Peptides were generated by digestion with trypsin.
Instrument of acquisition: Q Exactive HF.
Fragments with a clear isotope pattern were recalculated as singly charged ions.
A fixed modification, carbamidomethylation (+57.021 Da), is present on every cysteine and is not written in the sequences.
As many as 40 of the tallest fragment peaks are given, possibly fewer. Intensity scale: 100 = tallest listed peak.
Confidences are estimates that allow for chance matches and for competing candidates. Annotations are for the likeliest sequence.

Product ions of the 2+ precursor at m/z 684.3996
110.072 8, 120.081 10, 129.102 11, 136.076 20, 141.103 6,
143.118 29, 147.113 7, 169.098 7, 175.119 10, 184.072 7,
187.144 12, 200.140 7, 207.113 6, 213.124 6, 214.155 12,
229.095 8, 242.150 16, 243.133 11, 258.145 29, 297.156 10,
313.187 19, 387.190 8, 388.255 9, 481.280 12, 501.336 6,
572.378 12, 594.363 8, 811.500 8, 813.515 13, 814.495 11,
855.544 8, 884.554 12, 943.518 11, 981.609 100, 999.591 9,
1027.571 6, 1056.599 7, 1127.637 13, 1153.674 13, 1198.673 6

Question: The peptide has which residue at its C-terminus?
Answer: K, that is, lysine.

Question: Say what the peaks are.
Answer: 147.113 is y1 +K | 388.255 is y4 +AGL | 501.336 is y5 +I | 572.378 is y6 +A | 813.515 is y9 +GAL | 884.554 is y10 +A | 981.609 is y11 +P | 258.145 is b3 +SGL | 387.190 is b4 +E | 129.102 is y1-H2O | 242.150 is int GAL | 297.156 is int PAGA | 313.187 is int AGAL | 481.280 is int PAGALA

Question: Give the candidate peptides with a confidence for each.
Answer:
- SGLEPAGALAIAGLK 99%